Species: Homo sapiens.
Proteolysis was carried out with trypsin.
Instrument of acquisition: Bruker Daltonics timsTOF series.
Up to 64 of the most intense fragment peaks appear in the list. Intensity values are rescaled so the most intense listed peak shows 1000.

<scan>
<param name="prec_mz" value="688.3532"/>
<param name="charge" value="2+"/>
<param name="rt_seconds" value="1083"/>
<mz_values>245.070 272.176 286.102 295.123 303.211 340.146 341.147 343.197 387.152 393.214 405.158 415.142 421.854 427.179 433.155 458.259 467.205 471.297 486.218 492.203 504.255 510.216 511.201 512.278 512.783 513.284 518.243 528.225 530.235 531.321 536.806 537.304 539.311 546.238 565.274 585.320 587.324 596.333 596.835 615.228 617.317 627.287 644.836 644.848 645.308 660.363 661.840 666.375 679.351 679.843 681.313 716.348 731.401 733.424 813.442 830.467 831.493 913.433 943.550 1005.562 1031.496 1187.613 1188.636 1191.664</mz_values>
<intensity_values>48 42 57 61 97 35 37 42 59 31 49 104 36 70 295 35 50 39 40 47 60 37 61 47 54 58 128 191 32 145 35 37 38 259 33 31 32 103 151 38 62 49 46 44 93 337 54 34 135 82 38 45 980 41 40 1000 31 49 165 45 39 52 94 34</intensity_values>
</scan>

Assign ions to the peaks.
mz,ion
830.467,y7
731.401,y6
660.363,y5
433.155,b4
546.238,b5
528.225,b5-H2O
943.550,y8
531.321,y4
679.351,precursor-H2O^2
518.243,a5
415.142,b4-H2O
303.211,y2
645.308,b6
679.843,precursor-NH3^2
286.102,b3-H2O
1187.613,y10
405.158,a4
627.287,b6-H2O
644.836,y11^2
716.348,b7
813.442,y7-NH3
537.304,y9^2 13C
536.806,y9^2

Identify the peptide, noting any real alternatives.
{"STDELVAEVEKR": 0.99}

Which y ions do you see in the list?
y2, y4, y5, y6, y7, y8, y9, y10 and y11.

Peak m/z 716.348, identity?
Ion: b7. m/z: 716.348. Corresponds to the first 7 residues (STDELVA), charge 1+.